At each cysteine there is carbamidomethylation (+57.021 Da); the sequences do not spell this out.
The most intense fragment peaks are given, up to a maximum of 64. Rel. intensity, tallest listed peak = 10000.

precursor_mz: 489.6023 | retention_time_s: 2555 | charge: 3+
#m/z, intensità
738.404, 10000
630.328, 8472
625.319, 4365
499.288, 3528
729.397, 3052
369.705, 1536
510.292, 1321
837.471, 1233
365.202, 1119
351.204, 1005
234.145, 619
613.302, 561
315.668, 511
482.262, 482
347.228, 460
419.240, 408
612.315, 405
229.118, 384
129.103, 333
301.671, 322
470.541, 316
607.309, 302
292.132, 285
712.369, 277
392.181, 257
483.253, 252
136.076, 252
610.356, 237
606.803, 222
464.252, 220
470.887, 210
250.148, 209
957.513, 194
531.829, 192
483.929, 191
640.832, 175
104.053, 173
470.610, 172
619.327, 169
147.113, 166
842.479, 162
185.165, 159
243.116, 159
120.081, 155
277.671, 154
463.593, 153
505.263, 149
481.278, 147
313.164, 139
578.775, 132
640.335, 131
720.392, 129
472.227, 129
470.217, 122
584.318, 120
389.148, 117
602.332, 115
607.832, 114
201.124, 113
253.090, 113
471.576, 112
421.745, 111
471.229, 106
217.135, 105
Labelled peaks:
147.113 → y1
234.145 → y2
347.228 → y3
510.292 → y4
625.319 → y5
313.164 → y5^2
738.404 → y6
369.705 → y6^2
837.471 → y7
419.240 → y7^2
499.288 → b4
250.148 → b4^2
630.328 → b5
315.668 → b5^2
729.397 → b6
365.202 → b6^2
842.479 → b7
421.745 → b7^2
957.513 → b8
129.103 → y1-18
607.309 → y5-18
720.392 → y6-18
481.278 → b4-18
482.262 → b4-17
612.315 → b5-18
712.369 → b6-17
602.332 → a5
483.929 → prec-17^3
201.124 → int(IS)
229.118 → int(LD)
389.148 → int(EQM)
392.181 → int(LDY)
505.263 → int(LDYI)
104.053 → immonium M
136.076 → immonium Y
Possible peptides:
1) KIEQMVLDYISK (confidence 99%)
Formula: C66H111N15O20S | Theoretical neutral mass: 1465.7851 Da | Mass error: +0.0 ppm | Explained intensity: 87% | Bonds covered: 8 of 11 | Observed mass: 1465.785 Da

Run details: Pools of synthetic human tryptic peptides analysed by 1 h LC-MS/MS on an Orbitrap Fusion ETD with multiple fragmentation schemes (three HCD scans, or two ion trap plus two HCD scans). Recorded for this sample: run type: standard. Frag. method: HCD. Origin: chemical peptide synthesis.